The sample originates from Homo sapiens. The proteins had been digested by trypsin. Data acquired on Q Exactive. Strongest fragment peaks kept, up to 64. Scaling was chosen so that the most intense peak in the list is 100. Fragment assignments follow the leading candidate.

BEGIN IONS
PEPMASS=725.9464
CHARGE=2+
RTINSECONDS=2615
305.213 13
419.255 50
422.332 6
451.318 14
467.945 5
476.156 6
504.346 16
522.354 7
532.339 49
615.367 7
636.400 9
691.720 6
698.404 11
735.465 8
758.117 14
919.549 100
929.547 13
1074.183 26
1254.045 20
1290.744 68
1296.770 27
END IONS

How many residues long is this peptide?
8 residues in total.

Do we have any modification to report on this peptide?
Yes. Reportable: a TMTpro tag on the N-terminus and a TMTpro tag on K8.

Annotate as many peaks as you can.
{"451.318": "y1+ +K[+304.2071]", "522.354": "y2+ +A", "636.400": "y3+ +N", "735.465": "y4+ +V", "919.549": "y6+ +PS", "419.255": "b1+ +[+304.2071]-N", "532.339": "b2+ +I", "504.346": "a2+", "305.213": "whole tag"}

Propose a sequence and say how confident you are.
[+304.2071]-NIPSVNAK[+304.2071]
Estimated confidence: very strong, 99%
Other possibilities: none close

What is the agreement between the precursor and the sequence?
We calculate m/z 725.9473, so the error is -1.2 ppm.

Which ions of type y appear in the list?
y1, y2, y3, y4 and y6.

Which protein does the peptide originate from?
Large ribosomal subunit protein uL30m (MRPL30, Q8TCC3), residues 102 to 109.